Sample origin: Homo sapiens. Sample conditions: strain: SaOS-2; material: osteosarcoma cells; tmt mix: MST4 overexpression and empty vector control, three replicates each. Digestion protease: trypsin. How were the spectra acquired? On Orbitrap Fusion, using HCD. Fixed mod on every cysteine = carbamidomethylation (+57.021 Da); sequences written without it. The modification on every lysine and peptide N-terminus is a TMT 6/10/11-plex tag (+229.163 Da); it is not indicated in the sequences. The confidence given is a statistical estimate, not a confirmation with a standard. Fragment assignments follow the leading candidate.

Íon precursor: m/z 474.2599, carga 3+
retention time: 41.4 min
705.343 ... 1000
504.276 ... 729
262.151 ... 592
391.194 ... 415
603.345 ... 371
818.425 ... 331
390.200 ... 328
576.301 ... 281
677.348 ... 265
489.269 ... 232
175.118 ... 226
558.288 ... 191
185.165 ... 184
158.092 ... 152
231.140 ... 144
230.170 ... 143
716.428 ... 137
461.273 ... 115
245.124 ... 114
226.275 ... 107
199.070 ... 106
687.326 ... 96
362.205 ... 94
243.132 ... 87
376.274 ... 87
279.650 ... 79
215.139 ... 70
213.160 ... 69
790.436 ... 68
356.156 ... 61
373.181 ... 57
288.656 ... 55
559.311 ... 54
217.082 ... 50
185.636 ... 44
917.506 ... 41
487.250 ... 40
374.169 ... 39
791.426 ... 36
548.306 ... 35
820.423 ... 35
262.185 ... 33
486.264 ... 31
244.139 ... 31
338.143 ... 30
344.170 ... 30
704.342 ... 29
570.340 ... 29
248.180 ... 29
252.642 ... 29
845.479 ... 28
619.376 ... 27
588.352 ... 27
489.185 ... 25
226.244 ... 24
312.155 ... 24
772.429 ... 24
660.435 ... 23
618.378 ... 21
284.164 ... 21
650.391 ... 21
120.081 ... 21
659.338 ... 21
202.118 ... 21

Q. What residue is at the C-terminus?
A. R, that is, arginine.

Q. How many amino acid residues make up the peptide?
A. 10 residues long.

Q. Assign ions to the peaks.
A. {"y1 +R": 175.118, "y2 +S": 262.151, "y3 +E": 391.194, "y4 +I": 504.276, "y4++": 252.642, "y5 +V": 603.345, "y6 +L": 716.428, "y7 +E": 845.479, "b1 +C": 390.200, "b2 +V": 489.269, "b3 +S": 576.301, "b4 +E": 705.343, "b5 +L": 818.425, "y1-NH3": 158.092, "y2-H2O": 244.139, "y2-NH3": 245.124, "y3-H2O": 373.181, "y3-NH3": 374.169, "y4-H2O": 486.264, "y4-NH3": 487.250, "b3-H2O": 558.288, "b4-H2O": 687.326, "a1": 362.205, "a2": 461.273, "a3": 548.306, "a4": 677.348, "a5": 790.436, "internal-LV-CO": 185.165, "internal-SE-H2O": 199.070, "internal-LV": 213.160, "internal-EL-CO": 215.139, "internal-SE": 217.082, "internal-EL": 243.132, "cleaved tag": 230.170}

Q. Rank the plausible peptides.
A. CVSELVIESR
Confidence: confident

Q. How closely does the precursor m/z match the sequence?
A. The theoretical m/z is 474.2604, which gives an error of -1.1 ppm.

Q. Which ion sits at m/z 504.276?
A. m/z 504.276 is labelled y4, which refers to the last 4 residues (IESR), charge 1+.

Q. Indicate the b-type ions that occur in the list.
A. b1, b2, b3, b4 and b5.